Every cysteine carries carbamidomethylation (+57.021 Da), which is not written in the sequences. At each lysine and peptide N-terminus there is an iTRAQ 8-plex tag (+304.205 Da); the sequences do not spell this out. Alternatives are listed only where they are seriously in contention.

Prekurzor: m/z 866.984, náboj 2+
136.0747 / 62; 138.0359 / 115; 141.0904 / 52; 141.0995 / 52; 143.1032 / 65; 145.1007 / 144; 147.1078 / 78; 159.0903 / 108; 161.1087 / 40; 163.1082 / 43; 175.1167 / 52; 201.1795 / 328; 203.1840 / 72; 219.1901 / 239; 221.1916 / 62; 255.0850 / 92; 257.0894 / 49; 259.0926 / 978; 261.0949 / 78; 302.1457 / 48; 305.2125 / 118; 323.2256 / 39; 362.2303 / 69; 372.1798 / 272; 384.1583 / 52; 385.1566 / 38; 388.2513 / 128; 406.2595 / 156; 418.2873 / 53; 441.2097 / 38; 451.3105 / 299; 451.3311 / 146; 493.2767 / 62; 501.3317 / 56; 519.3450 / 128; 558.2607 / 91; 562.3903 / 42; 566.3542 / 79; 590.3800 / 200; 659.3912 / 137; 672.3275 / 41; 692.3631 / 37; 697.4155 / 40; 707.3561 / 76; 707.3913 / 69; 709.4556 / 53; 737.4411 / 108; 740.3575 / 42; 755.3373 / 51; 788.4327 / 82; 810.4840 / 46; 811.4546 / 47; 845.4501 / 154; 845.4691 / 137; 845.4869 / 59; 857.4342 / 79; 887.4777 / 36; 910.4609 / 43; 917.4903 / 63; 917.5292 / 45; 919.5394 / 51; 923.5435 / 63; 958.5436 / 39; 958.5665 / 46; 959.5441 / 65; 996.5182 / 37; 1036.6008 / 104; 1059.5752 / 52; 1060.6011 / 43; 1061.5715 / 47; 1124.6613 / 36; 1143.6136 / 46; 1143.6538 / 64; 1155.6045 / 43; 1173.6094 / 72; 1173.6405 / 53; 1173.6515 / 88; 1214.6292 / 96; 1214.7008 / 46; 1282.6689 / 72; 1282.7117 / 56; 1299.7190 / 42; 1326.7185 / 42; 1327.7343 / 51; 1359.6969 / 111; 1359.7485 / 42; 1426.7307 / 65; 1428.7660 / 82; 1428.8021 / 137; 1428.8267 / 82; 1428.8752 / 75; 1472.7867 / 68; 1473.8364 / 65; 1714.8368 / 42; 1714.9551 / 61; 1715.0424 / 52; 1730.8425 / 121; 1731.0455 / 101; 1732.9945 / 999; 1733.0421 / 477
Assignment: TIAFWLMDK [0.99]
Modifications: only the fixed ones
Molecular formula: C68[13C]14H129N17[15N]2O19S
Monoisotopic mass: 1731.9843 Da
Backbone bonds with an ion: 8 of 8
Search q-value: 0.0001
Neutral mass: 1731.953 Da
Stretches of unproven order: none
Fragment assignments:
- immonium W, 159.0903
- tag ion, 305.2125
- b1+, 406.2595
- y1+, 451.3105
- b2-H2O+, 501.3317
- b2+, 519.3450
- a3+, 562.3903
- y2+, 566.3542
- b3+, 590.3800
- a4+, 709.4556
- b4+, 737.4411
- y4+, 810.4840
- b5+, 923.5435
- b6+, 1036.6008
- y6+, 1143.6136
- b8+, 1282.6689
- y8+, 1327.7343
- parent+, 1732.9945

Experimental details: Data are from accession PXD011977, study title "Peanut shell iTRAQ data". Organism: Arachis hypogaea. Recorded for this sample: run type: fraction series; material: shell; extract: high-pH reversed-phase peptide fraction; itraq channels: mixed treatment conditions. Protein cleavage by trypsin. Note that the instrument was TripleTOF 5600.